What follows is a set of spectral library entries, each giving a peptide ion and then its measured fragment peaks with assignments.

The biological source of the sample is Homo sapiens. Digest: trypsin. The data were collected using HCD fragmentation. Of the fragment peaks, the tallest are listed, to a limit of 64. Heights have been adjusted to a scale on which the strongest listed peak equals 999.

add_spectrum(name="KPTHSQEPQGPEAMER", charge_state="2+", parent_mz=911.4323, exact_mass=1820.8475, peaks={129.1025: 32, 135.4281: 21, 175.1193: (179, "y1"), 175.1616: 25, 179.0910: 24, 226.1554: (163, "b2"), 232.9625: 25, 239.1139: (68, "int. TH"), 255.2699: 25, 265.1656: 49, 291.1824: 42, 327.2027: (40, "b3"), 464.2628: (208, "b4"), 506.2400: (179, "y4"), 553.2820: 31, 578.0457: 34, 679.3616: 40, 680.3011: (50, "int. PTHSQE"), 737.8880: 37, 748.3325: (356, "y13++"), 772.3411: 47, 789.3574: (133, "y7"), 790.3656: 209, 798.8572: (201, "y14++"), 808.3943: (400, "b7"), 838.3763: (64, "y15-H2O++"), 841.3900: 44, 847.3858: (398, "y15++"), 863.4149: 36, 880.4135: 40, 880.9107: 63, 889.4147: 70, 893.9152: 50, 902.4284: (644, "p-H2O++"), 902.9254: (999, "p-NH3++"), 1014.4672: (902, "y9"), 1033.4979: (60, "b9"), 1143.5170: (189, "y10"), 1254.5619: 45, 1271.5720: (175, "y11"), 1358.5994: (437, "y12"), 1359.6237: 242, 1495.6642: (202, "y13"), 1596.6978: (159, "y14"), 1597.7220: 106})
Reliability: secure

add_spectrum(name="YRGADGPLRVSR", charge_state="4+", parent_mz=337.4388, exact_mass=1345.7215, peaks={100.0757: 43, 101.0712: (124, "int. GA-CO"), 102.0553: 138, 110.0712: 181, 112.0866: (103, "imm. R-NH3"), 115.0868: 43, 116.0706: 45, 119.0491: 93, 120.0808: 388, 120.0945: 46, 129.0659: (95, "int. GA"), 129.1019: 195, 131.0812: 91, 136.0754: (508, "imm. Y"), 137.1161: 225, 155.0809: (44, "int. GP"), 157.0968: 39, 173.1282: 41, 175.1189: (215, "y1"), 185.1266: 185, 197.1283: 118, 201.1232: 105, 210.6208: 358, 239.0882: 199, 243.0809: 80, 243.1561: (182, "y6+++"), 249.6544: 119, 259.2047: 87, 260.1329: 44, 261.0909: 43, 262.1519: (94, "y2"), 263.6378: 80, 270.0270: 45, 277.0952: 81, 299.8329: 46, 302.8880: 39, 303.1432: (154, "b2-NH3"), 315.7053: (490, "y5++"), 320.1732: (118, "b2"), 323.0096: 49, 324.0068: 77, 339.0394: 145, 339.1975: 49, 355.7197: (47, "y6-NH3++"), 361.2189: (80, "y3"), 364.2314: (650, "y6++"), 375.2288: 86, 377.1911: (216, "b3"), 384.2273: (131, "y7-NH3++"), 389.2217: 287, 392.7421: (999, "y7++"), 395.2292: (133, "y11+++"), 400.1943: (42, "int. RGAD"), 420.2359: (149, "a4"), 432.2347: 76, 441.2524: (232, "y8-H2O++"), 448.2308: (139, "b4"), 449.2468: 167, 450.2568: (328, "y8++"), 488.3189: 96, 526.2678: 44, 563.2567: (90, "b5"), 575.3507: 237, 602.2664: (48, "b6-H2O")})
Reliability: secure

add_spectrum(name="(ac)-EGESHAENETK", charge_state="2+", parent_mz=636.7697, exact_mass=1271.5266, peaks={110.0710: (307, "imm. H"), 126.0549: 100, 129.1021: (608, "y1-H2O"), 130.0861: (408, "y1-NH3"), 144.0654: (146, "a1"), 147.1128: (695, "y1"), 155.0816: 79, 165.0658: 96, 175.1191: 99, 183.0763: 148, 193.0606: 250, 197.1035: (88, "int. SH-CO"), 201.0872: (129, "a2"), 209.1038: (87, "int. HA"), 211.0711: (359, "b2-H2O"), 225.0981: (216, "int. SH"), 229.0816: (233, "b2"), 230.1496: (217, "y2-H2O"), 234.1450: 97, 244.0924: (139, "int. EN"), 248.1603: (999, "y2"), 272.1241: 105, 296.1356: (88, "int. SHA"), 330.1298: (84, "a3"), 340.1141: (135, "b3-H2O"), 358.1242: (183, "b3"), 359.1923: (163, "y3-H2O"), 414.6955: (321, "y7++"), 458.2108: (326, "y8++"), 491.2454: (290, "y4"), 518.1972: 132, 528.1855: 88, 536.2098: 187, 546.1945: 262, 551.2433: (209, "y10++"), 554.2166: (124, "a5"), 564.2043: (414, "b5-H2O"), 578.2477: 80, 581.2303: 111, 582.2147: (227, "b5"), 609.7537: 144, 617.2311: 93, 618.7583: 339, 620.2875: (268, "y5"), 627.7645: (766, "p-H2O++"), 653.2546: (142, "b6"), 668.2629: 222, 691.3253: (967, "y6"), 746.2699: 92, 764.2836: (288, "b7-H2O"), 782.2941: (238, "b7"), 828.3845: (474, "y7"), 878.3264: (233, "b8-H2O"), 896.3391: (203, "b8"), 915.4158: (332, "y8"), 989.3620: 117, 1007.3699: (292, "b9-H2O"), 1008.3588: (92, "b9-NH3"), 1025.3804: (305, "b9"), 1044.4650: (130, "y9"), 1090.3923: 90, 1101.4690: 97, 1108.4191: (109, "b10-H2O"), 1126.4122: 80})
Reliability: secure